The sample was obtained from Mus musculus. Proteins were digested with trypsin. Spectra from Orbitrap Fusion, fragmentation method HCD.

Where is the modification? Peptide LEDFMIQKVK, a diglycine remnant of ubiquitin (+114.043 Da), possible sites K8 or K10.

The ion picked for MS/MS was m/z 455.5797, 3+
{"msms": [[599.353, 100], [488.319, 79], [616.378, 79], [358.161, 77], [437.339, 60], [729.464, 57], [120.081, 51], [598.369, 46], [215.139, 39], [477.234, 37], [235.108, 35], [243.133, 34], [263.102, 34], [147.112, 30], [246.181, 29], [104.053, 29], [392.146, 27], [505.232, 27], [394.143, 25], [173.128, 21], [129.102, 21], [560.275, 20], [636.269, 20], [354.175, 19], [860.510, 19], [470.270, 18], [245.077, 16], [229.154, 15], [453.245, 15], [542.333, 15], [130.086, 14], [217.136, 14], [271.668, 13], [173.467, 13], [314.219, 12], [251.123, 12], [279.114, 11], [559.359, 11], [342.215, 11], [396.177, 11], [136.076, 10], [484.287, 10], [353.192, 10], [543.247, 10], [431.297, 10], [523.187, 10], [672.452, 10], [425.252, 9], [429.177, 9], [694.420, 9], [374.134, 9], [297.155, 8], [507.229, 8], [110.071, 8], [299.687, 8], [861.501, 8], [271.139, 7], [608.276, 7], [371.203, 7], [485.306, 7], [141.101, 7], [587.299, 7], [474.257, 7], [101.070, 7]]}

Agreement with y1 at 147.112, y2 at 246.181 and b8++ at 560.275 is found for K8 but not for K10. K8 bears the modification, and the peptide is LEDFMIQK(+114.04)VK.

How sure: almost certain
Peak assignments: 147.112 y1 | 246.181 y2 | 488.319 y3 | 616.378 y4 | 729.464 y5 | 860.510 y6 | 243.133 b2 | 358.161 b3 | 505.232 b4 | 636.269 b5 | 560.275 b8++ | 129.102 y1-H2O | 130.086 y1-NH3 | 229.154 y2-NH3 | 598.369 y4-H2O | 599.353 y4-NH3 | 215.139 a2 | 477.234 a4 | 608.276 a5 | 235.108 int DF-CO | 245.077 int ED | 251.123 int FM-CO | 263.102 int DF | 279.114 int FM | 314.219 int K(+114.04)V-CO | 342.215 int K(+114.04)V | 371.203 int QK(+114.04) | 374.134 int EDF-H2O | 392.146 int EDF | 394.143 int DFM | 470.270 int QK(+114.04)V | 484.287 int IQK(+114.04) | 507.229 int DFMI | 523.187 int EDFM | 101.070 imm Q | 104.053 imm M | 120.081 imm F